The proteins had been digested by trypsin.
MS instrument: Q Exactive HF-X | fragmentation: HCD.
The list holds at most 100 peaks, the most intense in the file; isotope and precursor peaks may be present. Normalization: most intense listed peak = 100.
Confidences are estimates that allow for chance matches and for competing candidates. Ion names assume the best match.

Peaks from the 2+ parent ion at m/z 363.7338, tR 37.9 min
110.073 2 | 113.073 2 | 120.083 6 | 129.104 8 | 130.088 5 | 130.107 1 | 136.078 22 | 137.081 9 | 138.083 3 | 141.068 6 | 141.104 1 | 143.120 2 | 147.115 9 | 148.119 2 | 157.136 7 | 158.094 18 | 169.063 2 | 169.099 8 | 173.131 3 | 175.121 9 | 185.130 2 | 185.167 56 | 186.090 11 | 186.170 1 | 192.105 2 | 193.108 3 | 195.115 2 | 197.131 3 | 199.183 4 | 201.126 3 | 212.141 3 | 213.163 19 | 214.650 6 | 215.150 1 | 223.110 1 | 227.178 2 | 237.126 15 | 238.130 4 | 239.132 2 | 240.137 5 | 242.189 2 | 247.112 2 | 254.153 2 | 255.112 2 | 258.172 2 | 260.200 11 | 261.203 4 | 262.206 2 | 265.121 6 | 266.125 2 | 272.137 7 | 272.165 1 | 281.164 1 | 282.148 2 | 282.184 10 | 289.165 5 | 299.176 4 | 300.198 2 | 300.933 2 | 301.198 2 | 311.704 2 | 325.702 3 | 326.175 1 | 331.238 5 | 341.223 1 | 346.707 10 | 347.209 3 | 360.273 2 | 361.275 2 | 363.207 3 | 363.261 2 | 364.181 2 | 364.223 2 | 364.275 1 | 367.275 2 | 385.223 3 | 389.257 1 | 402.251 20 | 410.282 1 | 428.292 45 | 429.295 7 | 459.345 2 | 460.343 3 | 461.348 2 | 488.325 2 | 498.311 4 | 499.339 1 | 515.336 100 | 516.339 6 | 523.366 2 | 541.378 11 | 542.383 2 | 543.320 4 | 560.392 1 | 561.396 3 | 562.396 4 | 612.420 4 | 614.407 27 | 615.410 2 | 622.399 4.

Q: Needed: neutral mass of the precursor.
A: M = (m/z − 1.00728) × 2 = 725.453 Da.

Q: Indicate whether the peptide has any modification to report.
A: No, nothing to report.

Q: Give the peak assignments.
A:
y1	147.115
y2	260.200
y3	331.238
y4	428.292
y4++	214.650
y5	541.378
y6	612.420
b2	186.090
b3	299.176
y1-H2O	129.104
y1-NH3	130.088
y2-H2O	242.189
y4-H2O	410.282
b2-NH3	169.063
b3-H2O	281.164
b3-NH3	282.148
a2	158.094
int. ALP	282.184
y1-H2O iso1	130.107
y1 iso1	148.119
y4++ iso1	215.150
y2 iso1	261.203
y2 iso2	262.206
y4 iso1	429.295
y5 iso1	542.383

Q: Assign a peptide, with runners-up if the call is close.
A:
1) NALPALK (0.99)

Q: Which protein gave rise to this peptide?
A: Exodeoxyribonuclease V subunit gamma (KIJ07_04115, A0ABS7V2L2, Leuconostoc gelidum), residues 938 to 944; number of other genes with the same peptide: 2.

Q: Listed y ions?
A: y1, y2, y3, y4, y5 and y6.